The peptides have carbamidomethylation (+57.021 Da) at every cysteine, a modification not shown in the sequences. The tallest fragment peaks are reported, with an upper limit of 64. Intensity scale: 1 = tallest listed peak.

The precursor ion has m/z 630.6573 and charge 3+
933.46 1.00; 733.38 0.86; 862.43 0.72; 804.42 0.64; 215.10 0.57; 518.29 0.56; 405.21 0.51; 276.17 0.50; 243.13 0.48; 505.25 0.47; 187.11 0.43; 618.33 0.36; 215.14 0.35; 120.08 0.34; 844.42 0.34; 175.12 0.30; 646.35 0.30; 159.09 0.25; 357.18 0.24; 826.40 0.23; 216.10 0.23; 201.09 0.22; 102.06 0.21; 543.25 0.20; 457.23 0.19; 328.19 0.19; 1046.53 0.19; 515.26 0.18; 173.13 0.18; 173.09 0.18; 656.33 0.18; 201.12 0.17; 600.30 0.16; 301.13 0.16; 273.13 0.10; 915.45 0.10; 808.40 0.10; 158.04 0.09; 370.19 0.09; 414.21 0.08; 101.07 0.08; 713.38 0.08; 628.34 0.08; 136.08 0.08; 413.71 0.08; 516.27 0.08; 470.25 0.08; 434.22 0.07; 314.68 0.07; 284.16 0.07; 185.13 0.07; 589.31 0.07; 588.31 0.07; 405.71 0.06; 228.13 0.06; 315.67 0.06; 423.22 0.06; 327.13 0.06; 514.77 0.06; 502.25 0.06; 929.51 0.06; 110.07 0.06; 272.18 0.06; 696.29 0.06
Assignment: LENWITSLAESQLQ(deam)TR (confident, 99%)
Mods: deamidation on Q14
Precursor error: -1.6 ppm
Backbone bonds with an ion: 13 of 15
Organism: Homo sapiens
What each peak is: 933.46 y8, 733.38 y6, 862.43 y7, 518.29 y4, 405.21 y3, 276.17 y2, 243.13 b2, 215.14 a2, 844.42 b7, 175.12 y1, 646.35 y5, 159.09 Imm-W, 357.18 b3, 826.40 b7-H2O, 216.10 internal SQ, 201.09 internal AE, 102.06 Imm-E, 543.25 b4, 1046.53 y9, 515.26 y9-NH3++, 173.13 internal SL-CO, 173.09 internal AE-CO, 656.33 b5, 201.12 internal SL, 301.13 internal NW, 273.13 internal NW-CO, 915.45 y8-H2O, 101.07 Imm-Q, 628.34 y5-H2O, 314.68 y5-H2O++, 185.13 internal LA, 514.77 y9-H2O++

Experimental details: Sampled organism(s): Homo sapiens. Sample conditions: material: formalin-fixed paraffin-embedded tumor tissue; clinical group: diffuse large B-cell lymphoma; mixed: patient tumor and super-SILAC cell line standard; extract: tryptic peptides, strong anion exchange fractionation. Proteolysis: trypsin. The fragments were produced by HCD.